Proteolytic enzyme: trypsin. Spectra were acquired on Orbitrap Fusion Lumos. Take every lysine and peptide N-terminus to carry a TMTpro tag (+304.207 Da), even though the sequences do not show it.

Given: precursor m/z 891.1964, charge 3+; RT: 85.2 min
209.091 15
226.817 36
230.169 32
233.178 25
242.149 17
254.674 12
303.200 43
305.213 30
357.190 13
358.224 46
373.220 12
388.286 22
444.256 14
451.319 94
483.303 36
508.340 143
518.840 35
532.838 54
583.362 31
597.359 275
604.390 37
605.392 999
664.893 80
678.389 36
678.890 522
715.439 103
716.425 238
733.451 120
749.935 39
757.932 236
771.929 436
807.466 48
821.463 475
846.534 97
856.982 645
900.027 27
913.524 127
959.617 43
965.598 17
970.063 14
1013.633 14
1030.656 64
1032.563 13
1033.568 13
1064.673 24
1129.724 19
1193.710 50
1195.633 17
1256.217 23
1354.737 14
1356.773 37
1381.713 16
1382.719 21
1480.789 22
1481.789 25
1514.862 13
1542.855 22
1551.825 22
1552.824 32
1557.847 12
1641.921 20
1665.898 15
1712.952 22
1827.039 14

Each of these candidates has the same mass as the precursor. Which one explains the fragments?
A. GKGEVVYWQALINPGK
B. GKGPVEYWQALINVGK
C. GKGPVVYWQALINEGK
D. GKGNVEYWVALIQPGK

Candidate D. Matched b and y ions by option: 5 for A, 3 for B, 3 for C and 26 for D.

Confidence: 99%
Assigned peaks: y3 (605.392), b10(2+) (856.982), b7(2+) (678.890), b9(2+) (821.463), b8(2+) (771.929), b6(2+) (597.359), y4-NH3 (716.425), y2 (508.340), b11(2+) (913.524), y4 (733.451), y4-H2O (715.439), y5 (846.534), y1 (451.319), y7 (1030.656), b5(2+) (532.838), b6 (1193.710), y6 (959.617), y3(2+) (303.200), b7 (1356.773), b4(2+) (483.303), intact tag (305.213), b5 (1064.673), b10 (1712.952), b8 (1542.855), b9 (1641.921), y8 (1129.724), b4 (965.598), internal IQ (242.149), y7-NH3 (1013.633), b12(2+) (970.063), a8 (1514.862), internal WVA (357.190), y2(2+) (254.674)